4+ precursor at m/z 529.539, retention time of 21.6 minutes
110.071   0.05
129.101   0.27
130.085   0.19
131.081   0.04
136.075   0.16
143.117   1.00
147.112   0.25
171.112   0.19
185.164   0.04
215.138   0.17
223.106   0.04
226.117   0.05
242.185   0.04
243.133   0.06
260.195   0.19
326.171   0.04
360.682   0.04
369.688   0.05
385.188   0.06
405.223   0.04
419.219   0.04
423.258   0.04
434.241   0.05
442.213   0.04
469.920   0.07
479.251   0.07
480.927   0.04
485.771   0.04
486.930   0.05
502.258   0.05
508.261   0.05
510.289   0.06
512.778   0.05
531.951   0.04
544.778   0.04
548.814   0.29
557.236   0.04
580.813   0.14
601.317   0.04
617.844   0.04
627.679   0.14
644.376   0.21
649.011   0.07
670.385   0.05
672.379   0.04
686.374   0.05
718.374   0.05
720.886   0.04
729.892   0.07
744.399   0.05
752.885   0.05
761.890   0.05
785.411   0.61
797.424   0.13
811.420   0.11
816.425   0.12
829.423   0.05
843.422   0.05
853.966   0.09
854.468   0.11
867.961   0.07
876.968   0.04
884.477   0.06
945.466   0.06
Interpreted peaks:
| m/z | ion |
|---|---|
| 147.112 | y1 |
| 260.195 | y2 |
| 423.258 | y3 |
| 510.289 | y4 |
| 744.399 | y6 |
| 580.813 | y9++ |
| 649.011 | y16+++ |
| 171.112 | b2 |
| 686.374 | b12++ |
| 129.101 | y1-H2O |
| 130.085 | y1-NH3 |
| 242.185 | y2-H2O |
| 548.814 | y9-CH4SO++ |
| 143.117 | a2 |
| 110.071 | imm H |
| 136.075 | imm Y |
First choice: AVSALRLEDM[+15.9949]RIPHSYLK, 0.90
Mods: oxidation on M10
Calculated monoisotopic mass: 2114.1306 Da
Bond coverage: 7 of 17
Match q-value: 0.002
Species: Phaeodactylum tricornutum

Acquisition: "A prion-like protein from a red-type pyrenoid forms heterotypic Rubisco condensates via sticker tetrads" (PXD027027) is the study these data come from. This sample is of Phaeodactylum tricornutum CCAP 1055/1 origin. Co-immunoprecipitation of Rubisco from the diatom Phaeodactylum tricornutum was used to identify Rubisco-interacting proteins that could scaffold the pyrenoid, leading to the linker protein PYCO1. Pull-downs with an anti-Rubisco large subunit antibody were done with or without prior in vivo crosslinking with DSP to capture transient interactions. Mid-log cultures (optionally DSP-crosslinked) lysed with glass beads; soluble fraction immunoprecipitated with anti-Rubisco on Protein A resin; SDS elution, concentrated in blocking SDS gel, in-gel digestion; LC-MS/MS on Q Exactive. Protease: trypsin. Which instrument and fragmentation? Q Exactive and HCD.